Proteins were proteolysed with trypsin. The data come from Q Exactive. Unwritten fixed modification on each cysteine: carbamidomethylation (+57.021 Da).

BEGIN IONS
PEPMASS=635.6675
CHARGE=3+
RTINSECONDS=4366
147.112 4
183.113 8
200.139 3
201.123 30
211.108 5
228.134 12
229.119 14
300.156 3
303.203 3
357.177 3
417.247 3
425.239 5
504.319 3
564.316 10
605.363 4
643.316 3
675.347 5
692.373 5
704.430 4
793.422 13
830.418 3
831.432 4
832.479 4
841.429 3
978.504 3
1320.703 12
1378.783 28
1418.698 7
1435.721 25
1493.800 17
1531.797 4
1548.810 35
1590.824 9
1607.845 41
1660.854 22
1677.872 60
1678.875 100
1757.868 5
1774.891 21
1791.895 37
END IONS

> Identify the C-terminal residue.
Lysine (K).

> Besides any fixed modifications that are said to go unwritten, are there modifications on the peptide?
None to report.

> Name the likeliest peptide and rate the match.
* LNEIDRVSGQTQFNGVK [very high]

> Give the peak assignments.
147.11  y1
200.14  a2
201.12  ID-CO internal
211.11  b2-NH3
228.13  b2
229.12  ID internal
303.20  y3
357.18  b3
417.25  y4
564.32  y5
675.35  y6-NH3
692.37  y6
793.42  y7
830.42  b15^2+
978.50  y9
1320.70  y12
1418.70  y13-NH3
1435.72  y13
1531.80  y14-NH3
1548.81  y14
1660.85  y15-NH3
1677.87  y15
1678.88  y15 iso1
1774.89  y16-NH3
1791.90  y16

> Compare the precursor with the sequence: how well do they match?
theoretical_mz=635.6657; error=+2.9 ppm.

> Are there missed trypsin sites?
missed=1; after R6.